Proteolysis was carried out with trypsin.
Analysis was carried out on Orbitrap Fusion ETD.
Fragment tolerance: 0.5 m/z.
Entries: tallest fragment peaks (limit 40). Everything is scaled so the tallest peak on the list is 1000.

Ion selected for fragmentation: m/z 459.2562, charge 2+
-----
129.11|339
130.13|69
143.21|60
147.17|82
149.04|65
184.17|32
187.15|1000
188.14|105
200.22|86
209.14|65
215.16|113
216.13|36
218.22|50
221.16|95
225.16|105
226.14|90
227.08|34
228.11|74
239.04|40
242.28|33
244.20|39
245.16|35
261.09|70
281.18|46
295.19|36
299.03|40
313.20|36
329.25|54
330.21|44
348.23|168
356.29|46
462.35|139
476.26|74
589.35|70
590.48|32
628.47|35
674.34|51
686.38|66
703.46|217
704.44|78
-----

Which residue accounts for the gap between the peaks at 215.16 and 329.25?
Spacing 114.09 -> asparagine (N), residue mass 114.04.

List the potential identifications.
TLNLQSNK (confidence 99%)

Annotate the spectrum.
129.11 [y(1)-H2O]; 147.17 [y(1)]; 187.15 [a(2)]; 215.16 [b(2)]; 244.20 [y(2)-NH3]; 261.09 [y(2)]; 295.19 [y(5)^2+]; 329.25 [b(3)]; 348.23 [y(3)]; 476.26 [y(4)]; 589.35 [y(5)]; 590.48 [y(5) isotope]; 686.38 [y(6)-NH3]; 703.46 [y(6)]; 704.44 [y(6) isotope]

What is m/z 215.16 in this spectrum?
The ion observed at m/z 215.16 is b(2). It represents the first 2 residues (TL), charge 1+.